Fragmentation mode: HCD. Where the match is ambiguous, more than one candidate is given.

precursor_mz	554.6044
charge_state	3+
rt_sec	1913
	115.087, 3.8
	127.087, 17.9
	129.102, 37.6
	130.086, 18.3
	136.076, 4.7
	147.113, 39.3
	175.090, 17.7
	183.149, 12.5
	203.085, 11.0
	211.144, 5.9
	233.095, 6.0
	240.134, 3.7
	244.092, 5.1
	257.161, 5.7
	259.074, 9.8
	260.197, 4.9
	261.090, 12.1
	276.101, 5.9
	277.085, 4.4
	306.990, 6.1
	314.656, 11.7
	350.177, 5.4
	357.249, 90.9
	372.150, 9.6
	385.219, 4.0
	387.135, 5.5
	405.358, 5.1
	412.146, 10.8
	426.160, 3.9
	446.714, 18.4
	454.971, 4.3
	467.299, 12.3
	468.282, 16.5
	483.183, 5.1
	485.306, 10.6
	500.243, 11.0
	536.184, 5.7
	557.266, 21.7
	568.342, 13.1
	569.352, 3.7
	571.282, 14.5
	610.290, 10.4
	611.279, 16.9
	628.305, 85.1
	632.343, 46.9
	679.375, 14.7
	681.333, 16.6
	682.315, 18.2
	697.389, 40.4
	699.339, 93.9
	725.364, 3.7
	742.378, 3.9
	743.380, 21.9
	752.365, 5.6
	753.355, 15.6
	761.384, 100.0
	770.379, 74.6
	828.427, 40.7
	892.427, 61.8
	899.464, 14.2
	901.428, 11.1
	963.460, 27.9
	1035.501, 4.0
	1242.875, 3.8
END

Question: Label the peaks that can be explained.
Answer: {"y_1+ +K": 147.113, "y_2+ +L": 260.197, "y_3+ +P": 357.249, "y_4+ +Q": 485.306, "y_5+ +M(ox)": 632.343, "y_6+ +E": 761.384, "y_7+ +M": 892.427, "y_7++": 446.714, "y_8+ +A": 963.460, "b_2+ +KQ": 257.161, "b_3+ +Q": 385.219, "b_4+ +D": 500.243, "b_5+ +G": 557.266, "b_6+ +A": 628.305, "b_6++": 314.656, "b_7+ +A": 699.339, "b_7++": 350.177, "b_8+ +A": 770.379, "y_1-H2O+": 129.102, "y_1-NH3+": 130.086, "y_4-H2O+": 467.299, "y_4-NH3+": 468.282, "y_5-CH4SO+": 568.342, "y_6-CH4SO+": 697.389, "y_6-H2O+": 743.380, "y_7-CH4SO+": 828.427, "y_8-CH4SO+": 899.464, "b_2-NH3+": 240.134, "b_6-H2O+": 610.290, "b_6-NH3+": 611.279, "b_7-H2O+": 681.333, "b_7-NH3+": 682.315, "b_8-H2O+": 752.365, "b_8-NH3+": 753.355, "AM-CO internal": 175.090, "PL-CO internal": 183.149, "AM internal": 203.085, "PL internal": 211.144, "ME-CO internal": 233.095, "QD internal": 244.092, "EM(ox)-H2O internal": 259.074, "ME internal": 261.090, "M(ox)Q internal": 276.101, "EM(ox) internal": 277.085, "QQD internal": 372.150, "MEM(ox)Q internal": 536.184}

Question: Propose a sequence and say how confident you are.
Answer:
* KQQDGAAAMEM(ox)QPLK	99%

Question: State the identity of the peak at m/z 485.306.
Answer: Peak m/z 485.306 -> y_4+: the last 4 residues (QPLK), charge 1+.

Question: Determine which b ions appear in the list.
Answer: b2, b3, b4, b5, b6, b7 and b8.

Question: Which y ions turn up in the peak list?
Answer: y1, y2, y3, y4, y5, y6, y7 and y8.